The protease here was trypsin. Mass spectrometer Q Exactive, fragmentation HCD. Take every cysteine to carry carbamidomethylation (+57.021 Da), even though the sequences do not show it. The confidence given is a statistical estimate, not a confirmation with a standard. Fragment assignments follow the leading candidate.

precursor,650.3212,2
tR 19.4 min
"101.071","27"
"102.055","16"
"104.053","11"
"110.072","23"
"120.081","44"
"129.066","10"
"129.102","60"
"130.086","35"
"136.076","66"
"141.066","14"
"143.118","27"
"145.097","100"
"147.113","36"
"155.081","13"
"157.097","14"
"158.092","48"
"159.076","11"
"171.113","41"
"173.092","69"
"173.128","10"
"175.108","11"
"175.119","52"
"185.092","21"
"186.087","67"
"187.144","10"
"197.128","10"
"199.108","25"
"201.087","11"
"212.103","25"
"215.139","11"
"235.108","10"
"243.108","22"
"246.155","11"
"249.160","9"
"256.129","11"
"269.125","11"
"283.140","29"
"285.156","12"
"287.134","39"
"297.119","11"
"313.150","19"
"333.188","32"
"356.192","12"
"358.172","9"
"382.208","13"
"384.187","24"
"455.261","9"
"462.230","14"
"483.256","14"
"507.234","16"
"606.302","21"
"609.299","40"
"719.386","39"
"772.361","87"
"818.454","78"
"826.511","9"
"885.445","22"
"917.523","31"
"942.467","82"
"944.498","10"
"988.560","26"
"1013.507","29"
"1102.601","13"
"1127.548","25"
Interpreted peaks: y_1 (175.119), y_2 (246.155), y_3 (333.188), y_4 (462.230), y_5 (609.299), y_6 (772.361), y_7 (885.445), y_8 (942.467), y_9 (1013.507), y_10 (1127.548), b_2 (173.092), b_3 (287.134), b_4 (358.172), y_1-17 (158.092), b_2-18 (155.081), b_3-18 (269.125), a_2 (145.097), int AG-28 (101.071), int AG (129.066), int SA-18 (141.066), int GL-28 (143.118), int SA (159.076), int GL (171.113), int AN (186.087), int NAG (243.108), int NAGL (356.192), imm E (102.055), imm F (120.081), imm Y (136.076)
Rank 1: TANAGLYFESAR
Confidence: firm
Runners-up: none found
Precursor error: +1.8 ppm
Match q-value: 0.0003
Order not fixed by the main ion series: T1-A2